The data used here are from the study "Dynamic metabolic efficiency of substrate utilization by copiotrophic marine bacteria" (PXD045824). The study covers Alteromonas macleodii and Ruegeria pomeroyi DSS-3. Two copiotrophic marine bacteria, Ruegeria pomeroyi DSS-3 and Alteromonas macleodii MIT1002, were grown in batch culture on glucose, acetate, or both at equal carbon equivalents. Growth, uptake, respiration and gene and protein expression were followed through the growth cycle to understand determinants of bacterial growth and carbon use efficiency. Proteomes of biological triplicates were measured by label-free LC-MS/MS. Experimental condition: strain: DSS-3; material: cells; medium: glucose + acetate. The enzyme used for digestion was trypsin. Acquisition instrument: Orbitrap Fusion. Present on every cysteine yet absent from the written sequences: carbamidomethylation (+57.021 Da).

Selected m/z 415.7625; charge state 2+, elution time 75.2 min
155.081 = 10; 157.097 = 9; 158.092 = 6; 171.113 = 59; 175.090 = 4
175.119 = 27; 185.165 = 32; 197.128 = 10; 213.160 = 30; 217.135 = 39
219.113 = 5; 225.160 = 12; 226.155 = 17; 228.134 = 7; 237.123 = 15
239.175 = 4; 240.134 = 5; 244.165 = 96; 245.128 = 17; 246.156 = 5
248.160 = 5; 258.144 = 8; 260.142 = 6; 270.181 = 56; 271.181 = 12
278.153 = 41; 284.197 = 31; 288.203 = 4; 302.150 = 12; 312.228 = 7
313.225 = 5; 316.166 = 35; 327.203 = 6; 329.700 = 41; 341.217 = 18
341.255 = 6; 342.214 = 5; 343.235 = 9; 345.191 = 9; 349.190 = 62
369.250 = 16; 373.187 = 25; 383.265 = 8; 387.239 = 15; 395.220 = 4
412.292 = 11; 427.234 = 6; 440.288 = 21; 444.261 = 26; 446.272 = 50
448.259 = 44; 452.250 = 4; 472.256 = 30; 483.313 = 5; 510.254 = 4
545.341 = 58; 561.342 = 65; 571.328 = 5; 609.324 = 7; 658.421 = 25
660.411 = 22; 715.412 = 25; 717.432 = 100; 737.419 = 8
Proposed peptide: IGVLVAMK
Confidence: high, 99%
Modified residues: none
Precursor mass error: +1.1 ppm
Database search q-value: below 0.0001
Neutral mass: 829.510 Da
Order taken from the database: M7-K8
Ion assignments:
171.113  b2
260.142  y2-H2O
270.181  b3
278.153  y2
284.197  int LVA
312.228  int VLV
349.190  y3
369.250  int GVLV
383.265  b4
448.259  y4
561.342  y5
660.411  y6
717.432  y7